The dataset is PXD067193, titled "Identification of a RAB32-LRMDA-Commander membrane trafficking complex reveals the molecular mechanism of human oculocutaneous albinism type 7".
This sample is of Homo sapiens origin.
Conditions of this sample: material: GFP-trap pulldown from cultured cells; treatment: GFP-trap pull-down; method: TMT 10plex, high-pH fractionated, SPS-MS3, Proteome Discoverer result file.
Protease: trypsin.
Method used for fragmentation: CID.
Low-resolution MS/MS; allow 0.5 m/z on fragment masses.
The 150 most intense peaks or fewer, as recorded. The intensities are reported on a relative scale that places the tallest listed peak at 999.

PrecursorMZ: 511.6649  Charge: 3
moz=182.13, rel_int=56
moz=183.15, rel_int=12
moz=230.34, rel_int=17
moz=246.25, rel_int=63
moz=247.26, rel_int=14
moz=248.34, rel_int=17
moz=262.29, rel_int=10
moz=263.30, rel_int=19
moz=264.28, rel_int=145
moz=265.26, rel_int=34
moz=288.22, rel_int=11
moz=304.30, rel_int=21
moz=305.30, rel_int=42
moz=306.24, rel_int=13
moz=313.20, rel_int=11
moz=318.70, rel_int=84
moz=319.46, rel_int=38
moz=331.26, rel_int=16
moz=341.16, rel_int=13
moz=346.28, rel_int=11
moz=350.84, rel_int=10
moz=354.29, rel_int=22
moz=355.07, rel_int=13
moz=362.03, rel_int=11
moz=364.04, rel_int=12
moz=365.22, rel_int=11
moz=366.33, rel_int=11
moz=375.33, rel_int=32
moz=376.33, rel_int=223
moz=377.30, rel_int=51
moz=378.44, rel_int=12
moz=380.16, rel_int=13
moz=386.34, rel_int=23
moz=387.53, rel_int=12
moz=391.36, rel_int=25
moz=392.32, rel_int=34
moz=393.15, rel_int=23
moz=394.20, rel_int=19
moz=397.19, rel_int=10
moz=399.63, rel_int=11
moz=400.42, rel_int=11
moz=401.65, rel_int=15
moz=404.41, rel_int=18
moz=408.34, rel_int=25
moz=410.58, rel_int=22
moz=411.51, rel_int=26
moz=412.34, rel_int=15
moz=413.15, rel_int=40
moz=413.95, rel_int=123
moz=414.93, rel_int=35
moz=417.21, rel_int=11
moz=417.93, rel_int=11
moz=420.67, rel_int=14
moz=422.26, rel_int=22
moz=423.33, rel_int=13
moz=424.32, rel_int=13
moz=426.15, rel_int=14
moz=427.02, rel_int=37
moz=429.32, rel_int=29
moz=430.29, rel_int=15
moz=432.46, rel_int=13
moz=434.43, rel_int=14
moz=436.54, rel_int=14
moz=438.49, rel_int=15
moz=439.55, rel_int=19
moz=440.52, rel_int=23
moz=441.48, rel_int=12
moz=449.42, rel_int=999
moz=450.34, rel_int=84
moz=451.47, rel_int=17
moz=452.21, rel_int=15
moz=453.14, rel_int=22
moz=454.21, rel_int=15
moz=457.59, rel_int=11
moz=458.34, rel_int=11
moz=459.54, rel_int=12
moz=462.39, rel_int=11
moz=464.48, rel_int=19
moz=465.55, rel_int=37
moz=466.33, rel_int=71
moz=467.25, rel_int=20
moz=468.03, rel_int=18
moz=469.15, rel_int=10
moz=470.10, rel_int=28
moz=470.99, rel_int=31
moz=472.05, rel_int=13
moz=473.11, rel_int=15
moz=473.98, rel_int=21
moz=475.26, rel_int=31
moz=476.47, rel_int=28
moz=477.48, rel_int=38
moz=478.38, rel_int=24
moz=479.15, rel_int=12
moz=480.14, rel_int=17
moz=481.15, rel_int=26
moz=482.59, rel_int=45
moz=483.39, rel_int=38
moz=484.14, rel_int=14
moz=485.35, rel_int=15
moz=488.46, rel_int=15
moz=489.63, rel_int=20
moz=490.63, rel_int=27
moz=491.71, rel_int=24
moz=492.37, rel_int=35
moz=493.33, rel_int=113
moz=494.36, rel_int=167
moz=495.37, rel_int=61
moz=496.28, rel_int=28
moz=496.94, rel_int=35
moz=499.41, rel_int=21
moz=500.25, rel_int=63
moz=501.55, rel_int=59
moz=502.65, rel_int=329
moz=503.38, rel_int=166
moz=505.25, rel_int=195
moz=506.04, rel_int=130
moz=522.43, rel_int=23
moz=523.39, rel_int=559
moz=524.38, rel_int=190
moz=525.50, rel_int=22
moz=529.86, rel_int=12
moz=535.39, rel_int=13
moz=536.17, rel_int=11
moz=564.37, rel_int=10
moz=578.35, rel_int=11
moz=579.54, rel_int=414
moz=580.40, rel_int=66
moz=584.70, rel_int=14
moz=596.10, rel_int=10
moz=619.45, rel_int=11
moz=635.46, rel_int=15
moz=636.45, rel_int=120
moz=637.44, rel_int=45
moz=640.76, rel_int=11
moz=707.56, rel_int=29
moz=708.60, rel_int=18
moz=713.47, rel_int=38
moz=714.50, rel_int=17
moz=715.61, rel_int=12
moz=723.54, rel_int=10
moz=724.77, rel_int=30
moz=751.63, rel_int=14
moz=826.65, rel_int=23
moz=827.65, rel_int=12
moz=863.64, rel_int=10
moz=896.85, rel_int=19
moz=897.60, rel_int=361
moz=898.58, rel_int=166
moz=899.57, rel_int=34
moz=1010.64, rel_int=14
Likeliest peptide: [TMT6plex]-IIQELAIFK[TMT6plex] (99%)
Precursor error: -1.0 ppm; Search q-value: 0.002; Precursor neutral mass: 1531.973 Da
Peak identities: 376.33: y_1 +K[TMT6plex], 523.39: y_2 +F, 636.45: y_3 +I, 318.70: y_3^2, 707.56: y_4 +A, 354.29: y_4^2, 713.47: b_4, 826.65: b_5 +L, 413.95: b_5^2, 897.60: b_6 +A, 449.42: b_6^2, 579.54: b_8^2 +IF, 377.30: y_1 iso1, 524.38: y_2 iso1, 637.44: y_3 iso1, 714.50: b_4 iso1, 827.65: b_5 iso1, 898.58: b_6 iso1